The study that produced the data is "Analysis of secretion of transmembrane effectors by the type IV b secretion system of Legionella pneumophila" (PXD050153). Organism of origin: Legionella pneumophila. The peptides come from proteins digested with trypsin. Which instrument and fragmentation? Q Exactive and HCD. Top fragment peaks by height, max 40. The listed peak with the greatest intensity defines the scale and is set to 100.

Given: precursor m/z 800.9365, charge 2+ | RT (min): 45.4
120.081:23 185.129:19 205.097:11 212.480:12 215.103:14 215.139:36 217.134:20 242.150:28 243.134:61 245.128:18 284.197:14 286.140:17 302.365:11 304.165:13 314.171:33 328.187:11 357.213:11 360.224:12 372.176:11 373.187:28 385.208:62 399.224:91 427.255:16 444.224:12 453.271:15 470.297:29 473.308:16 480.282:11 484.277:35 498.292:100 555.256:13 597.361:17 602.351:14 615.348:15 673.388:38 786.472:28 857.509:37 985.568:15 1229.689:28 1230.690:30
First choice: IQ(deam)EPFQAIAELNVK - 99%
PTMs: deamidation on Q2
Formula: C73H117N17O23
Theoretical neutral mass: 1599.8508 Da
Backbone bonds with an ion: 9 of 13
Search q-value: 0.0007
Residues whose order the peaks leave open: I1-Q2, P4-F5, N12-K14
Ion assignments: 360.224 is y3, 473.308 is y4, 602.351 is y5, 673.388 is y6, 786.472 is y7, 857.509 is y8, 985.568 is y9, 1229.689 is y11, 615.348 is y11^2, 243.134 is b2, 372.176 is b3, 215.139 is a2, 314.171 is int IAE, 373.187 is int PFQ, 385.208 is int AIAE, 427.255 is int IAEL, 444.224 is int PFQA, 120.081 is Imm-F, 1230.690 is y11 iso1